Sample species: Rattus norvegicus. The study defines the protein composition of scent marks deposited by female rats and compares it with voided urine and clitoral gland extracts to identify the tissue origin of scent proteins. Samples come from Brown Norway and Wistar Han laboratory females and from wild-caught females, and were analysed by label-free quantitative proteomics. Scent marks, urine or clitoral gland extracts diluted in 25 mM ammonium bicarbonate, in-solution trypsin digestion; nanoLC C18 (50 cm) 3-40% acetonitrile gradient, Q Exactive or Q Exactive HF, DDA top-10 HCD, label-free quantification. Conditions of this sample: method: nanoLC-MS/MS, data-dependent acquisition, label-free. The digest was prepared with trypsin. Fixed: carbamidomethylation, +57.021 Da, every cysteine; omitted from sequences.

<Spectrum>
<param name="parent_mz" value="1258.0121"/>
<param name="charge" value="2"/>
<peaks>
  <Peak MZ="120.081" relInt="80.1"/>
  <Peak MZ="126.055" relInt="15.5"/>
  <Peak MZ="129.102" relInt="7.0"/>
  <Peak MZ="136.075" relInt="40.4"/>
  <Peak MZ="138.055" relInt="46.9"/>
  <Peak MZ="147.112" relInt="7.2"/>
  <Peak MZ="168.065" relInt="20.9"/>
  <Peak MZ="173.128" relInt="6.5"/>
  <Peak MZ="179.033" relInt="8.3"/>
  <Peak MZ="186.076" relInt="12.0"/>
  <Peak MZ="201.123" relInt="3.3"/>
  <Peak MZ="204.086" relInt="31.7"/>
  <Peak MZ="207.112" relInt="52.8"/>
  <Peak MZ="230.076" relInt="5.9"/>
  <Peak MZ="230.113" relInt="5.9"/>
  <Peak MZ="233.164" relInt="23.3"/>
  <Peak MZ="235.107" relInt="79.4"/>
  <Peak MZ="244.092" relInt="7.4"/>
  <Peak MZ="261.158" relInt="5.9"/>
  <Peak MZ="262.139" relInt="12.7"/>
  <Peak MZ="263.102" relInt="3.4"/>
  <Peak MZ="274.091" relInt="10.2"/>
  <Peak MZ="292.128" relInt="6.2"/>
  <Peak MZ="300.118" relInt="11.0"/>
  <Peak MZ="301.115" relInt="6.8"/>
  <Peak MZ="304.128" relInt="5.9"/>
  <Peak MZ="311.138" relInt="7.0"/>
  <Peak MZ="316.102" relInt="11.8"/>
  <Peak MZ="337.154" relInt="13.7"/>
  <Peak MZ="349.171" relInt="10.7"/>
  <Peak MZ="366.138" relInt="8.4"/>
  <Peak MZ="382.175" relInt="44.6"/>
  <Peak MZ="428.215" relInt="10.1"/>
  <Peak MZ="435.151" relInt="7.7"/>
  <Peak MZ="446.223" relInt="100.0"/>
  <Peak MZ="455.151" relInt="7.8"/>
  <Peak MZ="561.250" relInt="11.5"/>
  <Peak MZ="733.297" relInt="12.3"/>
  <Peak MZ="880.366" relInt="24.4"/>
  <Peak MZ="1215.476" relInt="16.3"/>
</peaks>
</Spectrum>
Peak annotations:
ion	m/z
y1	147.112
y2	262.139
y3	349.171
y4	446.223
y5	561.250
y7	733.297
y8	880.366
y11	1215.476
b2	235.107
b3	382.175
y1-H2O	129.102
y4-H2O	428.215
a2	207.112
int(GGD)	230.076
int(FI-CO)	233.164
int(GDA)	244.092
int(FI)	261.158
int(FD)	263.102
int(DPS)	300.118
int(GGDA)	301.115
int(YF)	311.138
int(DFGD)	435.151
immonium F	120.081
immonium Y	136.075
Hits:
1. AYFIGGDAGDAFDGYDFGDDPSDK | 90%
Modified residues: none; Formula: C112H147N25O42; Matched intensity: 73%; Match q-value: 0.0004; From protein: Fibrinogen gamma chain (Fgg, P02680); Location: 305-328; Protein's organism: Rattus norvegicus; Precursor neutral mass: 2514.010 Da; Stretches of unproven order: A1-Y2, I4-D13, G14-D16, G18-D19